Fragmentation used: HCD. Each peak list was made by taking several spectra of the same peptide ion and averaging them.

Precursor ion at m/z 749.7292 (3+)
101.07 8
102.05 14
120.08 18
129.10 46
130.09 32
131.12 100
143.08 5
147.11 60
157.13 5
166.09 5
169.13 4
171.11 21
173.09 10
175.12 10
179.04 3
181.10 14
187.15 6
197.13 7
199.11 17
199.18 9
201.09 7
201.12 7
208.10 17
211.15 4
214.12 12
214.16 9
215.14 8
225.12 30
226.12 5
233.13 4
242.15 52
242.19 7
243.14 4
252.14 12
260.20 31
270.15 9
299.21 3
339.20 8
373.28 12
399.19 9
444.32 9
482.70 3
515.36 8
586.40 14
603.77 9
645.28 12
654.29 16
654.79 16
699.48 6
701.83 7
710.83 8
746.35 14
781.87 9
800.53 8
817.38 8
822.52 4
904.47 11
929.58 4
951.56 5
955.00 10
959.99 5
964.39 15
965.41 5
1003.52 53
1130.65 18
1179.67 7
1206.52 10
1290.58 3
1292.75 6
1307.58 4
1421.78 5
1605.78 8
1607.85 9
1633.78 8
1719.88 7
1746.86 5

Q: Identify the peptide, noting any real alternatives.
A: IQPTAEGEELDLETLAAALLK and a sodium ion in place of a proton (+21.982 Da), position not fixed by the fragments
Est. probability: 99%
Next best: n/a

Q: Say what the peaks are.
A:
ion	m/z
imm(Q)	101.07
imm(E)	102.05
y1-H2O	129.10
y1-NH3	130.09
internal-AA	143.08
y1	147.11
internal-PT-CO	171.11
internal-TA	173.09
internal-PT-H2O	181.10
y3(2+)	187.15
internal-TL-H2O	197.13
internal-PT	199.11
internal-AE	201.09
internal-AAA	214.12
a2	214.16
internal-TL	215.14
b2-NH3	225.12
internal-QP	226.12
b2	242.15
y2-H2O	242.19
internal-EL	243.14
internal-PTA-H2O	252.14
y2	260.20
internal-PTA	270.15
b3	339.20
y3	373.28
internal-PTAE	399.19
y4	444.32
y5	515.36
y6	586.40
y7	699.48
y8	800.53
y17(2+)	904.47
y9	951.56
y18(2+)	955.00
y19(2+)	1003.52
y11	1179.67
y12	1292.75
y15	1607.85
y16-NH3	1719.88

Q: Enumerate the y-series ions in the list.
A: y1, y2, y3, y4, y5, y6, y7, y8, y9, y11, y12, y15, y17, y18 and y19.

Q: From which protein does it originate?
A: ATP-dependent RNA helicase DeaD (deaD, P0A9P6), residues 410 to 430.

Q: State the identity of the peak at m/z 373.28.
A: The peak at m/z 373.28 is assigned to y3, which represents the last 3 residues (LLK), charge 1+.

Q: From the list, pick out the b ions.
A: b2 and b3.